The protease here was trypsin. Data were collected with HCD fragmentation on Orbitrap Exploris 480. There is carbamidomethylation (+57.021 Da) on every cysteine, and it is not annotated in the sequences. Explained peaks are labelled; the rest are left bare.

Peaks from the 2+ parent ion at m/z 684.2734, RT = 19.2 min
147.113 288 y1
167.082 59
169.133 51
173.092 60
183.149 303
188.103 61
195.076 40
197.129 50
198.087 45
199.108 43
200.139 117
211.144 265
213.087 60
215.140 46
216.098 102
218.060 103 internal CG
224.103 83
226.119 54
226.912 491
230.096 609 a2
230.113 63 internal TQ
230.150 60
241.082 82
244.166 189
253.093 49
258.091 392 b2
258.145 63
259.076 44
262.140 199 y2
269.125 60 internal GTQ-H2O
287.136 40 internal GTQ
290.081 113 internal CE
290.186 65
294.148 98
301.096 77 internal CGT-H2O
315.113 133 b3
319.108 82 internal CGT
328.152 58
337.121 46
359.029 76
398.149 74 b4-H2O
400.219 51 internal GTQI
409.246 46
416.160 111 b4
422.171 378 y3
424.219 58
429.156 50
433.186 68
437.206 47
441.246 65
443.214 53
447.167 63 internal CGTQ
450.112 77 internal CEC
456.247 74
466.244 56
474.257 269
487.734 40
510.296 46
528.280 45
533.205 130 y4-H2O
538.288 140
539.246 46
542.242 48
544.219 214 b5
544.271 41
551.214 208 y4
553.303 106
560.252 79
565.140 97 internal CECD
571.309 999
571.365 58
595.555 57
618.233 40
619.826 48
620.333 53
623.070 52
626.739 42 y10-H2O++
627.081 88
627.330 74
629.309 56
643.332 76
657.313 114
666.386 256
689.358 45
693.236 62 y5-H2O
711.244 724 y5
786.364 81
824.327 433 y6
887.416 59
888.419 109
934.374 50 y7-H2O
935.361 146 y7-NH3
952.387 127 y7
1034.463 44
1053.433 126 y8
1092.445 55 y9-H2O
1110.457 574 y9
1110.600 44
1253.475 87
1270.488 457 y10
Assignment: PCGTQICECDK
ID confidence: 99%
Other possibilities: none found
PTMs: only the fixed ones; Formula: C52H86N16O21S3; Calculated mass: 1366.5316 Da; Precursor mass error: +0.5 ppm; Share of listed intensity explained: 49%; Termini: one end was not made by the enzyme; Order not fixed by the main ion series: none